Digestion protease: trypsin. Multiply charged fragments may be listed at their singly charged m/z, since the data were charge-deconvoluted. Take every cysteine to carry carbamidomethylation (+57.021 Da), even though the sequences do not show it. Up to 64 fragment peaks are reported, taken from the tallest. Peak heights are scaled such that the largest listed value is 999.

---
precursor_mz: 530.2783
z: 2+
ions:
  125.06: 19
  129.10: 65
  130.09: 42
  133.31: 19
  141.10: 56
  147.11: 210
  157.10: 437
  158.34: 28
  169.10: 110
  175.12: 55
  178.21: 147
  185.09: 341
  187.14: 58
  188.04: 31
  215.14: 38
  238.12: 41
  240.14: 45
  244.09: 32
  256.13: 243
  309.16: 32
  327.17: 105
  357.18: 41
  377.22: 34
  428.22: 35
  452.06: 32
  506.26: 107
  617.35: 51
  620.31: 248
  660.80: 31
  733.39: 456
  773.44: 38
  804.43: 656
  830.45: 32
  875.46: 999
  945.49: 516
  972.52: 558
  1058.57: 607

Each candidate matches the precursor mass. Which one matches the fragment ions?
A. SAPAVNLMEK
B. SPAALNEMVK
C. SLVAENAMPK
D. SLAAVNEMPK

SPAALNEMVK, choice B.

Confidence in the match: almost certain, 99%
Annotated peaks: 129.10 y1-H2O, 130.09 y1-NH3, 141.10 internal PA-CO, 147.11 y1, 157.10 a2, 169.10 internal PA, 185.09 b2, 238.12 b3-H2O, 240.14 internal PAA, 244.09 internal NE, 256.13 b3, 309.16 b4-H2O, 327.17 b4, 357.18 internal LNE, 377.22 y3, 428.22 internal ALNE, 506.26 y4, 620.31 y5, 733.39 y6, 804.43 y7, 875.46 y8, 972.52 y9